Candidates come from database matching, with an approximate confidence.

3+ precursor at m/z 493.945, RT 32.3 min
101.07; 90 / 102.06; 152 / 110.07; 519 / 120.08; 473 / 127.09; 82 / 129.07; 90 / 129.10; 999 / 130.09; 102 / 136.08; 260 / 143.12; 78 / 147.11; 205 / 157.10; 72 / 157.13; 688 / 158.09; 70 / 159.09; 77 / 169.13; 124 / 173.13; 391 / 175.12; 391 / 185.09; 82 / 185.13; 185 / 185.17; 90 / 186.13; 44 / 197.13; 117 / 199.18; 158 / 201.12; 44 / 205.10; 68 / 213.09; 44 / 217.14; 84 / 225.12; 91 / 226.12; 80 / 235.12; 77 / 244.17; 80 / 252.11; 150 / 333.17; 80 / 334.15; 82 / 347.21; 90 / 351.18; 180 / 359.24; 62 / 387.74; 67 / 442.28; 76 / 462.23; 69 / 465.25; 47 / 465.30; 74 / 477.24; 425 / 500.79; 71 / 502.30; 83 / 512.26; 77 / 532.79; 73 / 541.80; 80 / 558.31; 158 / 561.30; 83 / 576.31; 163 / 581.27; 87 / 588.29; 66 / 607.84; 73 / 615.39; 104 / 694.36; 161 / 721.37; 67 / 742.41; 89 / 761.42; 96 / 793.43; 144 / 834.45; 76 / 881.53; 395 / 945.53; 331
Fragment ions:
mz,ion
175.12,y1+
359.24,y3+
945.53,y9+
541.80,y10++
185.13,b2+
158.09,y1-NH3+
442.28,y4-CH4SO+
881.53,y9-CH4SO+
532.79,y10-H2O++
157.13,a2+
351.18,int. VNH
110.07,immonium H
Best candidate: AIVNHPSAALM(+15.99)ALR [0.90]
Mods: oxidation on M11 | Bonds covered: 5 of 13 | Source protein: AT-rich interactive domain-containing protein 2 (ARID2, Q68CP9) | Protein positions: 1732-1745 | Species: Homo sapiens | Neutral mass: 1478.813 Da | Order not shown by the fragments: A1-I2, V3-N4, P6-M11, A12-L13

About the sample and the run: Species of origin: Homo sapiens. The study identifies chromatin-bound proteins interacting with ARID1A, BRG1 and estrogen receptor alpha in MCF7 breast cancer cells, and with estrogen receptor alpha in ER-positive patient-derived xenografts, using RIME (rapid immunoprecipitation mass spectrometry of endogenous proteins). IgG pull-downs serve as controls, and xenograft samples were quantified by TMT-multiplexed qPLEX-RIME. Conditions of this sample: treatment: BRG1 immunoprecipitation; extract: chromatin-bound proteins (RIME); method: Q Exactive HF, data-dependent MS2, label-free. Proteolytic enzyme: trypsin. Fragmentation | HCD.